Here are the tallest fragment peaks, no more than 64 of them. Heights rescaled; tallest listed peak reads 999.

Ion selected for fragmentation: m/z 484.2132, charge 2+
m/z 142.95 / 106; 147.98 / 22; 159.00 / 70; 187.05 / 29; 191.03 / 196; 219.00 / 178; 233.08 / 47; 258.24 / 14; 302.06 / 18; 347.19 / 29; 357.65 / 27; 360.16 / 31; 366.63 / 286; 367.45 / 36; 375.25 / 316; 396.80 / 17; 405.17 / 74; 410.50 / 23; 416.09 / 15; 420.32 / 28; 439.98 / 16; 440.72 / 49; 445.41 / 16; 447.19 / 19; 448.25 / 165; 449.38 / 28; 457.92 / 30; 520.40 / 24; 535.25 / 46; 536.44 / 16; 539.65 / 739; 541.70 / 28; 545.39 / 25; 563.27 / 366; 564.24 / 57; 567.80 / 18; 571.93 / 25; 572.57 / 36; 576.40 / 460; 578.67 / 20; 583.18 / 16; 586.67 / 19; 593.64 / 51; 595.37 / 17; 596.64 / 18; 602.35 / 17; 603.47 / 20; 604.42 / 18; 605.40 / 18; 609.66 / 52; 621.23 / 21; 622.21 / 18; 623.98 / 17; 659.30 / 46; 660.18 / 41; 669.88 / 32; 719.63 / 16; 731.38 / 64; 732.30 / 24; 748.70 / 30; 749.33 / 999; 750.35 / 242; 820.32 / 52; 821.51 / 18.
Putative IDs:
1. SMWDTKAE	high
Elemental formula: C41H62N10O15S
Calculated mass: 966.4117 Da
Error: +0.2 ppm
Species: Schizosaccharomyces pombe
Measured neutral mass: 966.412 Da
Stretches of unproven order: K6-A7
Assigned peaks:
m/z 142.95 / 106 [?]; 147.98 / 22 [y1]; 159.00 / 70 [imm. W]; 187.05 / 29 [?]; 191.03 / 196 [a2]; 219.00 / 178 [y2 or b2]; 233.08 / 47 [?]; 258.24 / 14 [?]; 302.06 / 18 [?]; 347.19 / 29 [y3]; 357.65 / 27 [?]; 360.16 / 31 [?]; 366.63 / 286 [?]; 367.45 / 36 [?]; 375.25 / 316 [y6^2+ or b6^2+]; 396.80 / 17 [?]; 405.17 / 74 [b3]; 410.50 / 23 [?]; 416.09 / 15 [?]; 420.32 / 28 [?]; 439.98 / 16 [?]; 440.72 / 49 [y7^2+]; 445.41 / 16 [?]; 447.19 / 19 [?]; 448.25 / 165 [y4]; 449.38 / 28 [y4 13C]; 457.92 / 30 [?]; 520.40 / 24 [?]; 535.25 / 46 [?]; 536.44 / 16 [?]; 539.65 / 739 [?]; 541.70 / 28 [?]; 545.39 / 25 [?]; 563.27 / 366 [y5]; 564.24 / 57 [y5 13C]; 567.80 / 18 [?]; 571.93 / 25 [?]; 572.57 / 36 [?]; 576.40 / 460 [?]; 578.67 / 20 [?]; 583.18 / 16 [?]; 586.67 / 19 [?]; 593.64 / 51 [?]; 595.37 / 17 [?]; 596.64 / 18 [?]; 602.35 / 17 [?]; 603.47 / 20 [?]; 604.42 / 18 [?]; 605.40 / 18 [?]; 609.66 / 52 [?]; 621.23 / 21 [b5]; 622.21 / 18 [?]; 623.98 / 17 [?]; 659.30 / 46 [?]; 660.18 / 41 [?]; 669.88 / 32 [?]; 719.63 / 16 [?]; 731.38 / 64 [?]; 732.30 / 24 [?]; 748.70 / 30 [?]; 749.33 / 999 [y6]; 750.35 / 242 [y6 13C]; 820.32 / 52 [b7]; 821.51 / 18 [b7 13C].

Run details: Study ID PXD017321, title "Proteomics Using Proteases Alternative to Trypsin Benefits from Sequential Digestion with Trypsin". Origin (species): Schizosaccharomyces pombe OY26. Recorded for this sample: strain: oy26; material: whole cell lysate; extract: in-gel digest with GluC. Digest: Glu-C. Spectra were acquired by CID fragmentation; the instrument was LTQ Orbitrap Elite. Fragment tolerance: 0.5 m/z.